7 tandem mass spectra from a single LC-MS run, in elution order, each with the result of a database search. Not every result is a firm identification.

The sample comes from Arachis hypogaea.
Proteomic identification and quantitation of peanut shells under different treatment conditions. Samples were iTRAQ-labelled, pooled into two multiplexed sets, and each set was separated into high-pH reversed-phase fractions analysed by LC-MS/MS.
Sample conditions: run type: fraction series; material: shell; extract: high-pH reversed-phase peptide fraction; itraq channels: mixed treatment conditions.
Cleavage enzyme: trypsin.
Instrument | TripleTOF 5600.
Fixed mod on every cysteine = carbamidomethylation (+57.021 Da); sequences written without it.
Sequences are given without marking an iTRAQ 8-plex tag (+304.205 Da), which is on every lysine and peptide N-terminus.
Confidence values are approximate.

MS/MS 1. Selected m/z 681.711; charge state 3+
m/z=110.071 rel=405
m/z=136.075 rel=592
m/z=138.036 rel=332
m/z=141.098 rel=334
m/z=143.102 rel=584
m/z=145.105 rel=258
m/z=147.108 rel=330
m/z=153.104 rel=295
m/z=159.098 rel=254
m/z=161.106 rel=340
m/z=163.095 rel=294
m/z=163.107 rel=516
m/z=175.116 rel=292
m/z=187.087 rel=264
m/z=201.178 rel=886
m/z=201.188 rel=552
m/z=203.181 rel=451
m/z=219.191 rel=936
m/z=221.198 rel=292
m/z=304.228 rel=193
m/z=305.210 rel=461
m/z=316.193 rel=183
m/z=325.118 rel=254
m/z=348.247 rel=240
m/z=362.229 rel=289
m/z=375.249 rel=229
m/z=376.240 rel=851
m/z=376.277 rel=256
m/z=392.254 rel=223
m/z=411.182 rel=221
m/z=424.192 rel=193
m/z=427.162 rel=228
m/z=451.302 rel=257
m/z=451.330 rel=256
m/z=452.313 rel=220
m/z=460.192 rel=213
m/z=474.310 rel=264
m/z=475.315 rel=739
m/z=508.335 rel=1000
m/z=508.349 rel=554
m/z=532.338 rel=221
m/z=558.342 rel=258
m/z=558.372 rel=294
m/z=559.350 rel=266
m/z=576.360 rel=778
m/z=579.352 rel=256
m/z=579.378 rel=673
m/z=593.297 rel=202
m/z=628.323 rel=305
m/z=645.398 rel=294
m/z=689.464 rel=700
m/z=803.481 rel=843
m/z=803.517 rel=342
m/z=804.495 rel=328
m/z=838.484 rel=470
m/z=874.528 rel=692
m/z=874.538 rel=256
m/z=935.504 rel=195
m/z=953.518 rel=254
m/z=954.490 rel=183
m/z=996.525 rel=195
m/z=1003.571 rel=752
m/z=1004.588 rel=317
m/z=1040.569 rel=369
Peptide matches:
  AVTLNAESN[+0.9840]GTTAGK (prob. 0.90)
Matched intensity: 32%; Taxon: Arachis hypogaea
Fragment annotation: intact tag at 305.210; b2 at 475.315; y2 at 508.335; b3 at 576.360; y3 at 579.378; b4 at 689.464; b5 at 803.481; y6 at 838.484; b6 at 874.528; y7-18 at 935.504; y7 at 953.518; b7 at 1003.571; y8 at 1040.569

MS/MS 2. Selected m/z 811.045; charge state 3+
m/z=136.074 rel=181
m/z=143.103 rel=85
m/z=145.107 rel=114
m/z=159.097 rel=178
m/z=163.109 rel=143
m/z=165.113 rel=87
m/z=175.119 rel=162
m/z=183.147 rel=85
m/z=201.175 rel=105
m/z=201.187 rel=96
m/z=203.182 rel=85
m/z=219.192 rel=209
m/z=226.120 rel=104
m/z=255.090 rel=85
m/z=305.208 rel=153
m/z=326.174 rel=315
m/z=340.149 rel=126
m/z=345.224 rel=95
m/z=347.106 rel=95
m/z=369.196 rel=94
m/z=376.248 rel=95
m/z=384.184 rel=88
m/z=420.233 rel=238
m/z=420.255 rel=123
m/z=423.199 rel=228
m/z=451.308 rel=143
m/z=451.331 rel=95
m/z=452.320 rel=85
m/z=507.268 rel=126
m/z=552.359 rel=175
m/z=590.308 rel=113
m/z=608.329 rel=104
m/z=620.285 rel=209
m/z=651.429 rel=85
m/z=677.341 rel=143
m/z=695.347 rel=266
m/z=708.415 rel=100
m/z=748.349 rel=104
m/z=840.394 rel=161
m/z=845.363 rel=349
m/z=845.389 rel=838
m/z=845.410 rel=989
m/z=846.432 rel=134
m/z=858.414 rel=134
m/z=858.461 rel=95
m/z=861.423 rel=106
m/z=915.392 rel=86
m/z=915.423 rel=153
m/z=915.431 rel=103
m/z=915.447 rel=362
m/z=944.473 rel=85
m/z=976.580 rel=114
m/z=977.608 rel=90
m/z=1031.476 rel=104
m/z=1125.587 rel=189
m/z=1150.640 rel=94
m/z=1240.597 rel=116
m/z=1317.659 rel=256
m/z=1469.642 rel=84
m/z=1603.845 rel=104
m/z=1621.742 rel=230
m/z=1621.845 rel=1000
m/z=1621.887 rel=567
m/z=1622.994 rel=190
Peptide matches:
  DSTSYGPLDCSVPQCGQ[+0.9840]VR (prob. 0.90)
  DSTSYGPLDCSVPQ[+0.9840]CGQVR (prob. 0.05)
Matched intensity: 31%
Fragment annotation (best match): immonium Y at 136.074; y1 at 175.119; b1 at 420.233; y7(2+) at 423.199; b2 at 507.268; b3-18 at 590.308; b3 at 608.329; y5 at 620.285; b4-18 at 677.341; b4 at 695.347; y6 at 748.349; b5-18 at 840.394; y7 at 845.389; b5 at 858.414; b6 at 915.431; y8 at 944.473; y9 at 1031.476; b8 at 1125.587; b9 at 1240.597; b11-18 at 1469.642

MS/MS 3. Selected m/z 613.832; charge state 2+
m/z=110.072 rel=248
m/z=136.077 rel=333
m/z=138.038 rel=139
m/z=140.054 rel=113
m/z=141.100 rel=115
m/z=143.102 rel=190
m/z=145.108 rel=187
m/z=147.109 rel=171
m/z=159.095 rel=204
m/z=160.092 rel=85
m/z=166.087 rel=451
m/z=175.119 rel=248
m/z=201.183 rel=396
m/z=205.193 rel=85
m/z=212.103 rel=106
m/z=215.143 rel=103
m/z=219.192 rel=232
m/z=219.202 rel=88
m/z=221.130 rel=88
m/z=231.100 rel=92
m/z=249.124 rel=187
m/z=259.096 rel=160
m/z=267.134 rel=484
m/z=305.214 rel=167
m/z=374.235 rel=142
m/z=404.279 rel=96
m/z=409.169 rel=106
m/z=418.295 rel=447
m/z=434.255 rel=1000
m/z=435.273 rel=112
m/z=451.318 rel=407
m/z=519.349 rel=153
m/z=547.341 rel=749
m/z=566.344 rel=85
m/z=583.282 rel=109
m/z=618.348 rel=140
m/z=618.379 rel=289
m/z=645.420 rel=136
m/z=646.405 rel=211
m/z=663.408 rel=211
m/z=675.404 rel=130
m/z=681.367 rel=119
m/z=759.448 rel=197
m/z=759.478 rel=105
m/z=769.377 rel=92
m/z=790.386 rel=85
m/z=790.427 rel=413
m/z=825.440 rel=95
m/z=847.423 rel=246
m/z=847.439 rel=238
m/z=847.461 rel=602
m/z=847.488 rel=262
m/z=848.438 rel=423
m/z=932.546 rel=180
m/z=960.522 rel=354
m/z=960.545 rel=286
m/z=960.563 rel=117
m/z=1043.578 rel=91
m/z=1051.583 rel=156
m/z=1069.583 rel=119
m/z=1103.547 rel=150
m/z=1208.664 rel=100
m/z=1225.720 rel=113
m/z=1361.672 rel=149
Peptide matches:
  EIAGDGLTF (prob. 0.99)
Matched intensity: 34%; Taxon: Arachis hypogaea; Specificity: one end was not made by the enzyme
Fragment annotation: y1 at 166.087; y2-18 at 249.124; y2 at 267.134; intact tag at 305.214; b1 at 434.255; a2 at 519.349; b2 at 547.341; b3 at 618.379; b4 at 675.404; b5 at 790.427; b6 at 847.439; b7 at 960.522; b8-18 at 1043.578

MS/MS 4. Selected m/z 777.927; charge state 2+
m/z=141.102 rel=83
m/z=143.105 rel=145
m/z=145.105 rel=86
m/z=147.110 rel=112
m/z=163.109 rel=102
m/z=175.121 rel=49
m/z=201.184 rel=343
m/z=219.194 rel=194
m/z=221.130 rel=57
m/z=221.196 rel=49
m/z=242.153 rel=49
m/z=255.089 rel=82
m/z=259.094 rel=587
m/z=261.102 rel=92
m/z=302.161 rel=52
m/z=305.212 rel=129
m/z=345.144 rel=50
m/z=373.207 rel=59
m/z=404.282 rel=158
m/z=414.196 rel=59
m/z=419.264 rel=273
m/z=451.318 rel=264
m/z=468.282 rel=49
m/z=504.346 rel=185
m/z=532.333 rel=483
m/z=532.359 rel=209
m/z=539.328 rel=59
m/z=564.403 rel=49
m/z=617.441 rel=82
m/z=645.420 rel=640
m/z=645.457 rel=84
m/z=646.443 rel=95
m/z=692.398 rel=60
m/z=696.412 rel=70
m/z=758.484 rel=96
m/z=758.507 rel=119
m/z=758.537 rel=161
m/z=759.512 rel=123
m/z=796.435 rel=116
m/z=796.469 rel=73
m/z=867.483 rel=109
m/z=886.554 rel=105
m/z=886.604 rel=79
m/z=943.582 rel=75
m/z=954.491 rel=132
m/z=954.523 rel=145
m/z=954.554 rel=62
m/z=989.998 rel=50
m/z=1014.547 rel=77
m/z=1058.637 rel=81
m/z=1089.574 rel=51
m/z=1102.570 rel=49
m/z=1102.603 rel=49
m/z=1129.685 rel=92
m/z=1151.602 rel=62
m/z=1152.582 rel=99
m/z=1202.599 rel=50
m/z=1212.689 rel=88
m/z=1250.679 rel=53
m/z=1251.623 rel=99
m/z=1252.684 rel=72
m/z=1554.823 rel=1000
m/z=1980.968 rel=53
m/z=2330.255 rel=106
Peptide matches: no confident match

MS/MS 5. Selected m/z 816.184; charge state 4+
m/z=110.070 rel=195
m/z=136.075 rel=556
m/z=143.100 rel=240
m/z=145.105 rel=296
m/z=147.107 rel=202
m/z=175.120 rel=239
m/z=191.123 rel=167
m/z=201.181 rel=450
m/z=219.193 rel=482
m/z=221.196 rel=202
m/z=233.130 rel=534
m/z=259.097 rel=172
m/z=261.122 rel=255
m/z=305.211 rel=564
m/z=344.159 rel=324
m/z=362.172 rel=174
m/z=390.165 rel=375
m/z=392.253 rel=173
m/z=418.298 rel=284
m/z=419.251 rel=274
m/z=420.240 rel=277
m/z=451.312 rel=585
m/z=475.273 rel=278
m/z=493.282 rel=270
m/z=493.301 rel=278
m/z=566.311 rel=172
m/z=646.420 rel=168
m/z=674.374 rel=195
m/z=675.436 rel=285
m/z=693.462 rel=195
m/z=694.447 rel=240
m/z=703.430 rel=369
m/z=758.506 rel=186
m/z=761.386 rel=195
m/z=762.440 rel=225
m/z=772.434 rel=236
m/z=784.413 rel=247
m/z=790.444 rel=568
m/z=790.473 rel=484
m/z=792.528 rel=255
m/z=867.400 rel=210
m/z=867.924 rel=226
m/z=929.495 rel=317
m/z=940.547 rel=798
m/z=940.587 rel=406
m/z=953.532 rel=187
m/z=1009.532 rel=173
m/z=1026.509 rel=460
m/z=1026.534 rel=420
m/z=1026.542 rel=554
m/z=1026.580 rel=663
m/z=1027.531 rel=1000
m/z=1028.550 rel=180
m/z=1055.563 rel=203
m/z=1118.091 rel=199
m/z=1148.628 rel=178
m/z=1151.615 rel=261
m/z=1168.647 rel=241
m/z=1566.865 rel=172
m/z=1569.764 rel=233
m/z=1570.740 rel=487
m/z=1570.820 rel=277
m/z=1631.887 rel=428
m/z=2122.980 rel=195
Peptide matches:
  STPLSPYTMYEDLKPPASPSPAFR selected as M+1 (prob. 0.90)
Matched intensity: 29%; Taxon: Arachis hypogaea
Fragment annotation: immonium Y at 136.075; y1 at 175.120; intact tag at 305.211; b2-18 at 475.273; b2 at 493.301; y6 at 674.374; a4 at 675.436; b4 at 703.430; y7 at 761.386; b5 at 790.473; y9 at 929.495; y10 at 1026.534; y10 13C at 1027.531; y16(2+) at 1055.563; b14(2+) at 1118.091; b8 at 1151.615

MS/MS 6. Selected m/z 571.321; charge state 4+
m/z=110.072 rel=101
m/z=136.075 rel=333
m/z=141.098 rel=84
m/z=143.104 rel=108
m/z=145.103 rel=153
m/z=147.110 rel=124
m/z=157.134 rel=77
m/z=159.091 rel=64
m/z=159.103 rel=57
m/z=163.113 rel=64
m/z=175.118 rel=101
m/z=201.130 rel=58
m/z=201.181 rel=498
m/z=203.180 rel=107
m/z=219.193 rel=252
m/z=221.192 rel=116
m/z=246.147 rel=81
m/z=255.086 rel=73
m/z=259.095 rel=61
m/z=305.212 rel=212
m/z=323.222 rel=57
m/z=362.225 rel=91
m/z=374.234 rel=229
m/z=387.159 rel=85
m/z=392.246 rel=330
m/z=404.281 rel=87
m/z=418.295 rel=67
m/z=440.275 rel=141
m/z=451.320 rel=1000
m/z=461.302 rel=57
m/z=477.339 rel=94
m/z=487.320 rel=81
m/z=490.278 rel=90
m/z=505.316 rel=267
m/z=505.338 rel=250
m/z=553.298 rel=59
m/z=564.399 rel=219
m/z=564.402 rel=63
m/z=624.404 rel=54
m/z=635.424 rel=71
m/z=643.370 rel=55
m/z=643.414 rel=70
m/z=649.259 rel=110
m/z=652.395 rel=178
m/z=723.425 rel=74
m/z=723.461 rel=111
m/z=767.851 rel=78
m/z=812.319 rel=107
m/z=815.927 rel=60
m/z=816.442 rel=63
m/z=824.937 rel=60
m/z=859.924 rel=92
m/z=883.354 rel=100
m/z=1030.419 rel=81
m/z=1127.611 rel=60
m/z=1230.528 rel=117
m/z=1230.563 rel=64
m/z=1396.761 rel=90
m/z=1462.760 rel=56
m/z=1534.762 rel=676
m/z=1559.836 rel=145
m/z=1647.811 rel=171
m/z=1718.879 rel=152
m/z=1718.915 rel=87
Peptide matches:
  SLFAYFDRDDIALK (prob. 0.99)
Matched intensity: 46%; Specificity: one end was not made by the enzyme
Fragment annotation: immonium Y at 136.075; intact tag at 305.212; internal DRD at 387.159; b1 at 392.246; y1 at 451.320; a2 at 477.339; b2-18 at 487.320; b2 at 505.338; y2 at 564.402; a3 at 624.404; b3 at 652.395; b4 at 723.425; y11(2+) at 815.927; b12(2+) at 859.924; y9 at 1396.761; b10 at 1534.762; y10 at 1559.836; b11 at 1647.811; b12 at 1718.879

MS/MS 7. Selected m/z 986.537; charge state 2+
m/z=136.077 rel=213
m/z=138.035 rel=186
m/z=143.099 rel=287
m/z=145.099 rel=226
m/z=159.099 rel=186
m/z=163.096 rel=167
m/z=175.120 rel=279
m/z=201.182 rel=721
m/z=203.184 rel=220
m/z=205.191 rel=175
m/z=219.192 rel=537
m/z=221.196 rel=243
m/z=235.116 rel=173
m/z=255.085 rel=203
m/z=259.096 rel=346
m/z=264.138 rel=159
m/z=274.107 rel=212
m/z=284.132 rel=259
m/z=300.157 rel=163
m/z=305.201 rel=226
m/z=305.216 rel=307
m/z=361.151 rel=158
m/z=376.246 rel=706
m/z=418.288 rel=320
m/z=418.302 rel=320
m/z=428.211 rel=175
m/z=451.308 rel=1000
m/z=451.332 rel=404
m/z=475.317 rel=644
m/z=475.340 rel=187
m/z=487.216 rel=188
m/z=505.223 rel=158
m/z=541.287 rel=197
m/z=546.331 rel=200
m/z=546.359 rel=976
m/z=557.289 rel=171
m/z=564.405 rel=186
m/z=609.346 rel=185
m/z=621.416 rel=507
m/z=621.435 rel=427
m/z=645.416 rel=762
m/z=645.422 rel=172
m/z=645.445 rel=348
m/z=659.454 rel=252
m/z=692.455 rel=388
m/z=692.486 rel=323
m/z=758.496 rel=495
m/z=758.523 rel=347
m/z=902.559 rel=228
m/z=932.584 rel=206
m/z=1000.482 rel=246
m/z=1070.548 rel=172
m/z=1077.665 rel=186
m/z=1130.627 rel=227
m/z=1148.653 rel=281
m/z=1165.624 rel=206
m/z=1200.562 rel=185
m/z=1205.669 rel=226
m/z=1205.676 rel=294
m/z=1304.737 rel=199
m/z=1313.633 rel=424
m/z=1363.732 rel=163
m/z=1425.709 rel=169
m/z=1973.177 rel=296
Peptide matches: no confident match